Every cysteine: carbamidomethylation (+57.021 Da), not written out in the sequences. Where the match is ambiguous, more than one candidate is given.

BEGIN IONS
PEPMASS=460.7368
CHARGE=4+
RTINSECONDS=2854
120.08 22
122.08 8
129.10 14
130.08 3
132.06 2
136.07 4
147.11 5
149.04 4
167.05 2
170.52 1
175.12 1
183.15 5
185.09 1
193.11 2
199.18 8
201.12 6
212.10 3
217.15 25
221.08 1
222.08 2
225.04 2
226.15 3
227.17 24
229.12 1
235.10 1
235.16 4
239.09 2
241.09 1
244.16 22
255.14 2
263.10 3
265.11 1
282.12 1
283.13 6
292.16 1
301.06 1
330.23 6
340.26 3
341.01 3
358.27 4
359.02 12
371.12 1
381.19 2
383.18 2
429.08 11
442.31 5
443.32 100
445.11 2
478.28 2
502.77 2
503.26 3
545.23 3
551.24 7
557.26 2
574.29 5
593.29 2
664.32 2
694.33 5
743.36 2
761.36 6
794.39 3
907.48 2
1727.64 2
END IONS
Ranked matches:
1. KYPGGAFDPLGYSKDPK: secure, 99%
Precursor error: -1.2 ppm | Protein: Chlorophyll a-b binding protein 6, chloroplastic (LHCA1, Q01667) | Position in protein: 166-182 | Taxon: Arabidopsis thaliana | Neutral mass: 1838.918 Da | Order taken from the database: K1-Y2, P3-G5, F7-D8, G11-D15
Annotation: 120.08 imm(F); 129.10 y1-H2O+; 130.08 y1-NH3+; 136.07 imm(Y); 147.11 y1+; 226.15 y2-H2O+; 244.16 y2+; 292.16 b2+; 502.77 y9++; 503.26 b5+; 557.26 b6-NH3+; 574.29 b6+; 794.39 y7+; 907.48 y8+

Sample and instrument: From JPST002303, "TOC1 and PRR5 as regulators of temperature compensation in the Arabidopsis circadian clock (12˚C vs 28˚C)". Species: Arabidopsis thaliana. The peptides come from proteins digested with trypsin. Instrument: Orbitrap Exploris 480 (fragmentation by HCD).